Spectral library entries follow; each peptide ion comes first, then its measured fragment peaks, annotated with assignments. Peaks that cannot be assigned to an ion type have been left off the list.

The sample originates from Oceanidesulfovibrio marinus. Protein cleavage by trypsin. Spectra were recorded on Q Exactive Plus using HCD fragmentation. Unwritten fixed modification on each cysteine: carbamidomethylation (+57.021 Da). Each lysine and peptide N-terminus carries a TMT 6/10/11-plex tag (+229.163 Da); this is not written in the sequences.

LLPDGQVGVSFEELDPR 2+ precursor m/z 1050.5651
[175.119, 6] y(1), [230.170, 5] cleaved tag, [254.160, 2] y(2)-18, [255.145, 4] y(2)-17, [272.171, 100] y(2),
[315.259, 3] a(1), [343.254, 12] b(1), [428.343, 2] a(2), [456.338, 18] b(2), [668.417, 9] b(4),
[853.499, 2] b(6), [952.567, 2] b(7), [1042.050, 1] precursor-17^2, [1108.657, 2] b(9), [1432.708, 2] y(13),
[1644.788, 3] y(15), [1828.953, 13] b(15)
Estimated confidence: 99%

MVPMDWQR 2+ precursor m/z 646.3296
[101.071, 5] immonium Q, [112.087, 5] immonium R-17, [157.109, 2] y(1)-18, [158.092, 6] y(1)-17, [159.092, 30] immonium W,
[175.119, 57] y(1), [230.170, 60] cleaved tag, [286.151, 9] y(2)-17, [302.113, 3] internal-DW, [303.177, 4] y(2),
[315.145, 4] internal-WQ, [333.215, 14] a(1), [344.127, 6] internal-PMD, [361.210, 59] b(1), [432.284, 14] a(2),
[460.279, 69] b(2), [472.230, 5] y(3)-17, [489.256, 100] y(3), [604.282, 2] y(4), [637.321, 3] precursor-18^2,
[637.815, 4] precursor-17^2, [688.372, 8] b(4), [803.399, 68] b(5), [815.351, 4] y(6)-17, [832.377, 37] y(6),
[931.446, 12] y(7), [989.478, 6] b(6), [1117.528, 5] b(7)
Estimated confidence: 99%

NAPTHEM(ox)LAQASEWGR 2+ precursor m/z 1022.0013
[175.118, 3] y(1), [230.170, 7] cleaved tag, [232.140, 3] y(2), [316.218, 3] a(1), [344.212, 14] b(1),
[387.254, 7] a(2), [415.249, 20] b(2), [418.219, 7] y(3), [512.308, 1] b(3), [547.263, 1] y(4),
[613.349, 4] b(4), [634.295, 1] y(5), [705.336, 2] y(6), [722.411, 1] a(5), [750.408, 4] b(5),
[814.876, 1] y(14)^2, [815.376, 2] y(7)-18, [833.388, 2] y(7), [879.448, 3] b(6), [904.427, 2] y(8),
[962.485, 1] b(7)-64, [990.000, 100] precursor-64^2, [1012.997, 2] precursor-18^2, [1013.493, 7] precursor-17^2, [1017.507, 2] y(9),
[1075.576, 2] b(8)-64, [1100.549, 2] y(10)-64, [1164.553, 1] y(10), [1229.585, 1] y(11)-64, [1561.776, 2] b(13)-64,
[1564.743, 5] y(14)-64, [1628.752, 4] y(14)
Estimated confidence: 99%

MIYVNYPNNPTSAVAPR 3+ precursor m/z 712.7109
[136.076, 100] immonium Y, [171.113, 4] internal-AV, [175.119, 10] y(1), [184.108, 5] internal-PN-28, [199.107, 4] internal-PT,
[212.103, 28] internal-PN, [214.118, 6] internal-VN, [230.170, 12] cleaved tag, [255.145, 6] y(2)-17, [272.171, 21] y(2),
[326.145, 22] internal-PNN, [343.208, 22] y(3), [361.210, 9] b(1), [399.727, 9] y(8)^2, [442.276, 14] y(4),
[474.294, 20] b(2), [513.313, 9] y(5), [553.783, 3] y(11)-17^2, [562.296, 10] y(11)^2, [600.345, 15] y(6),
[637.357, 40] b(3), [684.367, 4] y(7)-17, [701.394, 11] y(7), [736.426, 30] b(4), [780.436, 3] y(8)-18,
[798.446, 52] y(8), [822.476, 4] a(5), [850.468, 68] b(5), [912.489, 13] y(9), [985.537, 9] a(6),
[1009.507, 3] y(10)-17, [1013.532, 29] b(6), [1026.532, 10] y(10), [1106.558, 7] y(11)-17, [1123.584, 24] y(11)
Estimated confidence: 99%